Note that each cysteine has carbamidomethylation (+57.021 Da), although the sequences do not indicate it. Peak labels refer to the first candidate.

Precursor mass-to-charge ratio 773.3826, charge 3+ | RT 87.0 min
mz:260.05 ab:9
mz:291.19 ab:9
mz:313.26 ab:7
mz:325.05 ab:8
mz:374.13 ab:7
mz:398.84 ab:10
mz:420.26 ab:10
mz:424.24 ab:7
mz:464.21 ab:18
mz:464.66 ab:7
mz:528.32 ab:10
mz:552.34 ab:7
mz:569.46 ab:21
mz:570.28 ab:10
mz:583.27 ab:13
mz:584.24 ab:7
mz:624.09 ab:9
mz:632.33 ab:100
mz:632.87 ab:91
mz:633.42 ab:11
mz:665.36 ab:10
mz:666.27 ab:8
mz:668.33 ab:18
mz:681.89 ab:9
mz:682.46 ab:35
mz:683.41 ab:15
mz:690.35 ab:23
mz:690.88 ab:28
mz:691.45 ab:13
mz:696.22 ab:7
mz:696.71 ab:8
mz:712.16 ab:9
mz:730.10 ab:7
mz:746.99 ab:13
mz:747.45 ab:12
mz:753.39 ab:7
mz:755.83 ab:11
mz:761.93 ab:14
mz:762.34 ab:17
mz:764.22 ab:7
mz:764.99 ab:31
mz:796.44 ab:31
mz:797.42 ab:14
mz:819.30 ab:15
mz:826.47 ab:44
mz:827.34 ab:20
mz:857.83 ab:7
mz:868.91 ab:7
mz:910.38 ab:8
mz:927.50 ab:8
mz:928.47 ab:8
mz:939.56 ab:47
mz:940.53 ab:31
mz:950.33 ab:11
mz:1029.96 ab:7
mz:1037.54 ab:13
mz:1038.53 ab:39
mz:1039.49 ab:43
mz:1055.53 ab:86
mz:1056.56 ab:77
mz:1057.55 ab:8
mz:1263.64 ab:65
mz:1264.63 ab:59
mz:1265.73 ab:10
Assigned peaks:
y3: 291.19
b3: 313.26
b7++: 398.84
y4: 420.26
b4-NH3: 424.24
b9++: 528.32
b5-NH3: 552.34
b5: 569.46
b5 isotope: 570.28
y5: 583.27
y11++: 632.33
b6-NH3: 665.36
b6: 682.46
b6 isotope: 683.41
b12++: 690.35
y12++: 696.71
b13++: 746.99
y13++: 762.34
b7: 796.44
b7 isotope: 797.42
y14++: 819.30
y7: 826.47
y7 isotope: 827.34
b8: 927.50
y8 or y16++: 939.56
b16++: 950.33
y18-H2O++: 1029.96
b9-H2O: 1037.54
y9: 1038.53
y18++: 1039.49
b9: 1055.53
y11: 1263.64
y11 isotope: 1264.63
Peptide call: QLAQQLNMQPQVINEYESGK (confidence 0.99)
Modifications: none; Elemental formula: C99H160N28O34S; Monoisotopic mass: 2317.1372 Da; Precursor mass error: -4.9 ppm; Cleavages seen: 13 of 19; Protein's organism: Prymnesium parvum; Precursor neutral mass: 2317.126 Da; Order taken from the database: Q1-L2, P10-Q11, N14-E15, S18-K20

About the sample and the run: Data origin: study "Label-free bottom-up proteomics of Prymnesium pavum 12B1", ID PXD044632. This one is from Prymnesium parvum. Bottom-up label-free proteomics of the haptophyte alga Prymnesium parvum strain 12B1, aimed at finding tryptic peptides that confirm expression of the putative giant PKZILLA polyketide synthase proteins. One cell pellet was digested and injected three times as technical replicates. Experimental condition: strain: 12B1; material: lyophilized cell pellet; extract: tryptic peptides (urea/SDS lysate). Digestion: trypsin. Tandem mass spectra were obtained on Orbitrap Fusion by means of CID fragmentation. Low-resolution MS/MS; allow 0.5 m/z on fragment masses.